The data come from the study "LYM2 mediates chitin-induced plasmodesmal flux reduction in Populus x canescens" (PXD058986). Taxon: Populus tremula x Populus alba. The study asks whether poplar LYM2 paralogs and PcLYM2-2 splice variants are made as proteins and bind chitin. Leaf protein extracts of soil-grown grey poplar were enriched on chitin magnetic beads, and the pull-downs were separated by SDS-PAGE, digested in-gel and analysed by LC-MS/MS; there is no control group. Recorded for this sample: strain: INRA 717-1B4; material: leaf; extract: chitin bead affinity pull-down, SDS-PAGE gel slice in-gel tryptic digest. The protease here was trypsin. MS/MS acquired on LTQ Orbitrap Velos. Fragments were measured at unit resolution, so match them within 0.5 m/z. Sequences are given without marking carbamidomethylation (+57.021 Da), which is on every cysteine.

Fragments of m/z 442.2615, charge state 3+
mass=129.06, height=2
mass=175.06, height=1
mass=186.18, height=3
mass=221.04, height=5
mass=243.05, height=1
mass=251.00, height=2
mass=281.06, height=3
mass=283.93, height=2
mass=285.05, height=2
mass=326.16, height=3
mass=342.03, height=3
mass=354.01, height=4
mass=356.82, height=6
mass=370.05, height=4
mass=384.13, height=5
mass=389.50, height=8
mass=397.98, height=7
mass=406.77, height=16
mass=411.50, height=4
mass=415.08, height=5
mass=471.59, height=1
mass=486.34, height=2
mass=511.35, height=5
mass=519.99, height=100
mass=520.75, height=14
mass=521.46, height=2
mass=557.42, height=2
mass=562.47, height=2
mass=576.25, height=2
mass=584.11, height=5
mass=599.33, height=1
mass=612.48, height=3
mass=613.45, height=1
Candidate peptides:
* TGKPEGLRPTIR (confidence 0.99)
Mods: none
Molecular formula: C57H101N19O17
Share of listed intensity explained: 56%
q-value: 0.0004
Observed mass: 1323.763 Da
Assignments: y7++ 406.77 | y4 486.34 | y9++ 519.99 | y10++ 584.11 | y11++ 612.48